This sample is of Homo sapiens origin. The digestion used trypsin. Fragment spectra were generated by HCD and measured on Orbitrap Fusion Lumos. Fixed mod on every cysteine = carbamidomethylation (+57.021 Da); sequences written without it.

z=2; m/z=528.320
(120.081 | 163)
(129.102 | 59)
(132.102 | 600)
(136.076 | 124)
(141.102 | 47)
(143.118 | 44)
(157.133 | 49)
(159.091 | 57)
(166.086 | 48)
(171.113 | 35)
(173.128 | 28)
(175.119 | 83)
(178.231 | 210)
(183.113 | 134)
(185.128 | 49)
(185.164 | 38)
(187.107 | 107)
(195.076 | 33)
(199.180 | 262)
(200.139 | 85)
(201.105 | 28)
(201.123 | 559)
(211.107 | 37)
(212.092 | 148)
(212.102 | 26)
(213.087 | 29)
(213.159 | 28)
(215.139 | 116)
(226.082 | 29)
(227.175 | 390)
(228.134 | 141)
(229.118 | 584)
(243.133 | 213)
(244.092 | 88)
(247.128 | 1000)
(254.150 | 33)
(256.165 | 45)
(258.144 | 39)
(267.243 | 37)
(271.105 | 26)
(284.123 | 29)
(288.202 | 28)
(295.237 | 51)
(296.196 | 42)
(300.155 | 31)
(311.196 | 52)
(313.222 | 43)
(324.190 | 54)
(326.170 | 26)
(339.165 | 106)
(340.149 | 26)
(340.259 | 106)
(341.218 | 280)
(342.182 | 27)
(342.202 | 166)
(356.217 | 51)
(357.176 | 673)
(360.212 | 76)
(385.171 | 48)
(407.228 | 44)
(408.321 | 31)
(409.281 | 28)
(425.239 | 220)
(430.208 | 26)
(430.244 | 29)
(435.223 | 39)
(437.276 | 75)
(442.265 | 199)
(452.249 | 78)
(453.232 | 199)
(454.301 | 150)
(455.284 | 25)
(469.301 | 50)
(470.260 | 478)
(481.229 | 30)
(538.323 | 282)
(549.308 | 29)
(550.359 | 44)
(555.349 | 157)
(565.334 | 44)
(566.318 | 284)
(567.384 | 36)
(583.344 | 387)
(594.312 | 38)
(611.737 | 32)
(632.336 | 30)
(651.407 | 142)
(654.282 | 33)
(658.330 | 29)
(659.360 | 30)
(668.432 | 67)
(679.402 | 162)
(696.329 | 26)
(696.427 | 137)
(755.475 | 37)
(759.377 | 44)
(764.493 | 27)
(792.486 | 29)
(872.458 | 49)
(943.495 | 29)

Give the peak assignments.
y1 132.10, LL-CO internal 199.18, NL-CO internal 200.14, a2 215.14, EN-H2O internal 226.08, LL internal 227.18, NL internal 228.13, y2-H2O 229.12, b2 243.13, EN internal 244.09, y2 247.13, b3-H2O 339.17, b3-NH3 340.15, LLL internal 340.26, NLL internal 341.22, y3-H2O 342.20, b3 357.18, y3 360.21, a4 442.27, b4-H2O 452.25, b4-NH3 453.23, NLLL internal 454.30, y4-H2O 455.28, b4 470.26, a5 555.35, b5-H2O 565.33, b5-NH3 566.32, b5 583.34, a6 668.43, b6-NH3 679.40, b6 696.43, b7-NH3 792.49

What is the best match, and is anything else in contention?
  LENLLLLDL [99%]

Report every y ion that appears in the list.
y1, y2 and y3.

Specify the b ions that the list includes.
b2, b3, b4, b5 and b6.

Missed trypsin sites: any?
The peptide contains none.